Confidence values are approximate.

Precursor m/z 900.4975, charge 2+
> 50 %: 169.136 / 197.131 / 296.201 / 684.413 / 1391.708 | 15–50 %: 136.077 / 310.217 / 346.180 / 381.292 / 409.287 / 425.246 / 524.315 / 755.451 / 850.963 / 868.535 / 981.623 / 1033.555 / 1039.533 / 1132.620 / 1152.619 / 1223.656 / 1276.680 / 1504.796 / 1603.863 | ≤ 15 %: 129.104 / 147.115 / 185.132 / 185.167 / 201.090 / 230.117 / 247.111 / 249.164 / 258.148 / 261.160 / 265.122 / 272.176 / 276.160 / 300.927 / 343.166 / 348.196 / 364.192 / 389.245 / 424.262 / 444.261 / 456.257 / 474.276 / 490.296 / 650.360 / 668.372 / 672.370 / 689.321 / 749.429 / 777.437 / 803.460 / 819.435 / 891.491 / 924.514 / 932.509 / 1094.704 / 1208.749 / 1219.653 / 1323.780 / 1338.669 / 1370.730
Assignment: VPVIDGSVTELT(+27.99)ATLEK
ID confidence: 80%
Lower-ranked matches: VPVIDGSVTELTAT(+27.99)LEK (prob. 5%)
Neutral mass: 1798.980 Da
Assignments (best match): y1-H2O (129.104), y1 (147.115), a2 (169.136), b2 (197.131), int. T(+27.99)A (201.090), y2-H2O (258.148), y2 (276.160), b3 (296.201), int. PVI (310.217), a4 (381.292), y3 (389.245), b4 (409.287), int. PVID (425.246), y4 (490.296), b5 (524.315), b7-H2O (650.360), b7 (668.372), y6-H2O (672.370), b8-H2O (749.429), y7 (803.460), y16 2+ (850.963), prec-H2O 2+ (891.491), y8 (932.509), y9 (1033.555), y10 (1132.620), y11 (1219.653), y12 (1276.680), y13 (1391.708), y14 (1504.796), y15 (1603.863)

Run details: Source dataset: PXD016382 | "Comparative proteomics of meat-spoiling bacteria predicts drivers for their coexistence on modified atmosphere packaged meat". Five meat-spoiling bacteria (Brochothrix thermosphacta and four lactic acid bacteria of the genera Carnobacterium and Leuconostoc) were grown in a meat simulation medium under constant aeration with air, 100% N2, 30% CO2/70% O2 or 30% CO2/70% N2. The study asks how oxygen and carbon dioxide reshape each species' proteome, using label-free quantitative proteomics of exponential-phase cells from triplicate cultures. Experimental condition: material: bacterial cells; medium: meat simulation medium; time: exponential growth phase. Protein digestion was performed with trypsin. Acquired on Q Exactive HF-X with HCD.